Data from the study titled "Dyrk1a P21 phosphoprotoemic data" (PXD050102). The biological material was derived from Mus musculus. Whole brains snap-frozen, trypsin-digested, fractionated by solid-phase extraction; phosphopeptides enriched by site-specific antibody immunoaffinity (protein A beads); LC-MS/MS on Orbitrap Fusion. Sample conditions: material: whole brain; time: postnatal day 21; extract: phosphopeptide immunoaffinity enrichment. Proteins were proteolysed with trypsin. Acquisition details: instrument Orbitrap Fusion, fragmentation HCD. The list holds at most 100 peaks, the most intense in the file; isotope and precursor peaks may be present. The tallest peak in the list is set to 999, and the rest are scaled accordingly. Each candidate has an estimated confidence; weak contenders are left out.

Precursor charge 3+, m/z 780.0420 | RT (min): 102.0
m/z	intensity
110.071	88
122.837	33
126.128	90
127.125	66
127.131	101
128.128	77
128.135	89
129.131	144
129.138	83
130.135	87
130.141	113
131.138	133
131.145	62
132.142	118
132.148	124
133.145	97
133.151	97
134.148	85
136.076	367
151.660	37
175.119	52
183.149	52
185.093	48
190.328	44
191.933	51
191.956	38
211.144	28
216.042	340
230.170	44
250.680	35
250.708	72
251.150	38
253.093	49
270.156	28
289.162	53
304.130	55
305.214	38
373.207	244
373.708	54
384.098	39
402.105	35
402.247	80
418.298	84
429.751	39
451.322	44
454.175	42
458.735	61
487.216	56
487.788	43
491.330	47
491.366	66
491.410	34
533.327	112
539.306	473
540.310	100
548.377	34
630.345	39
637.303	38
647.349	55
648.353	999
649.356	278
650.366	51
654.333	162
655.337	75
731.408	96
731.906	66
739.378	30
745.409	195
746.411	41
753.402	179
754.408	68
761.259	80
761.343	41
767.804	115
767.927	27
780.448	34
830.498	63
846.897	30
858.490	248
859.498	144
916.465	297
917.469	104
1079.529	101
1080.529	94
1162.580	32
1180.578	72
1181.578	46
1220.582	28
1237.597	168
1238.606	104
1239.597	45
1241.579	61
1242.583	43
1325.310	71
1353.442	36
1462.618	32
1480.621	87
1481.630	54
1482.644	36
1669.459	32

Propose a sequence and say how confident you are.
[+304.2071]-IDDPIY[+79.9663]GTYYVDHINR (near certain)

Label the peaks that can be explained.
110.071 imm. H, 126.128 tag reporter, 127.125 tag reporter, 127.131 tag reporter, 128.128 tag reporter, 128.135 tag reporter, 129.131 tag reporter, 129.138 tag reporter, 130.135 tag reporter, 130.141 tag reporter, 131.138 tag reporter, 131.145 tag reporter, 132.142 tag reporter, 132.148 tag reporter, 133.145 tag reporter, 133.151 tag reporter, 134.148 tag reporter, 136.076 imm. Y, 175.119 y1+, 183.149 int(PI-CO), 211.144 int(PI), 216.042 imm. Y(ph), 251.150 int(HI), 253.093 int(DH), 270.156 y4++, 289.162 y2+, 305.214 tag ion, 384.098 int(Y[+79.9663]GT-H2O), 402.105 int(Y[+79.9663]GT), 402.247 y3+, 418.298 b1+, 454.175 int(PIY[+79.9663]), 458.735 y7++, 533.327 b2+, 539.306 y4+, 540.310 y4+ 13C, 630.345 b3-H2O+, 637.303 y5-NH3+, 648.353 b3+, 649.356 b3+ 13C, 654.333 y5+, 655.337 y5+ 13C, 745.409 b4+, 746.411 b4+ 13C, 753.402 y6+, 754.408 y6+ 13C, 830.498 a5+, 858.490 b5+, 859.498 b5+ 13C, 916.465 y7+, 917.469 y7+ 13C, 1079.529 y8+, 1080.529 y8+ 13C, 1180.578 y9+, 1181.578 y9+ 13C, 1220.582 y10-NH3+, 1237.597 y10+, 1238.606 y10+ 13C, 1241.579 b8-H2O+, 1242.583 b8-H2O+ 13C, 1462.618 y11-H2O+, 1480.621 y11+, 1481.630 y11+ 13C, 1482.644 y11+ 13C2

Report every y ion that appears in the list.
y1, y2, y3, y4, y5, y6, y7, y8, y9, y10 and y11.

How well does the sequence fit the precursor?
Since the calculated m/z is 780.0407, the error works out to +1.6 ppm.

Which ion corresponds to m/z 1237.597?
Peak m/z 1237.597 -> y10+: the last 10 residues (GTYYVDHINR), charge 1+.

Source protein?
Membrane-associated guanylate kinase, WW and PDZ domain-containing protein 2 (Magi2, Q9WVQ1), residues 356 to 371 (shared; other genes: 1).